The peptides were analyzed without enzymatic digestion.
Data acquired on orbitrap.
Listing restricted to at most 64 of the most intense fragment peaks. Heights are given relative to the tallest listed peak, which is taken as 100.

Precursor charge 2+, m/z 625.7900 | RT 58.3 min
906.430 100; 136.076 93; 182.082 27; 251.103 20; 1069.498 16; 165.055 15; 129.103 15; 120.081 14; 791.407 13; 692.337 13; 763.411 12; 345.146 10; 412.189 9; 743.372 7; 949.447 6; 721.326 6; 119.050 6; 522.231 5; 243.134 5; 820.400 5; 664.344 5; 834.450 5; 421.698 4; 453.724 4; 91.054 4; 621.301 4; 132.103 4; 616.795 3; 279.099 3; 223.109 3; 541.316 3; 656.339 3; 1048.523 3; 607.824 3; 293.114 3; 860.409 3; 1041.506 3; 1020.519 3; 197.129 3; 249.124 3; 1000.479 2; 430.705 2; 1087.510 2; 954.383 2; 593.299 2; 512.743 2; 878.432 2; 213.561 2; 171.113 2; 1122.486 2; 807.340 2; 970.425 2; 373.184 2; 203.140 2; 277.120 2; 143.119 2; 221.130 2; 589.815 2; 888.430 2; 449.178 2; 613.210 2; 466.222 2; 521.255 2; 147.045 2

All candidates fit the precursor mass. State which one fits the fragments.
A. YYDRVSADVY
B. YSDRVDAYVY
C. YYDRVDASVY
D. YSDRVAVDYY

Answer: D (YSDRVAVDYY).

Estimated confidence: 99%
Assigned peaks: 136.076 (Imm-Y) | 143.119 (internal VA-28) | 171.113 (internal VA) | 182.082 (y1) | 223.109 (a2) | 251.103 (b2) | 279.099 (internal DY) | 345.146 (y2) | 453.724 (b8^2+) | 522.231 (b4) | 621.301 (b5) | 664.344 (a6) | 692.337 (b6) | 763.411 (a7) | 791.407 (b7) | 888.430 (b8-18) | 906.430 (b8) | 1000.479 (y8) | 1041.506 (a9) | 1069.498 (b9) | 1087.510 (y9)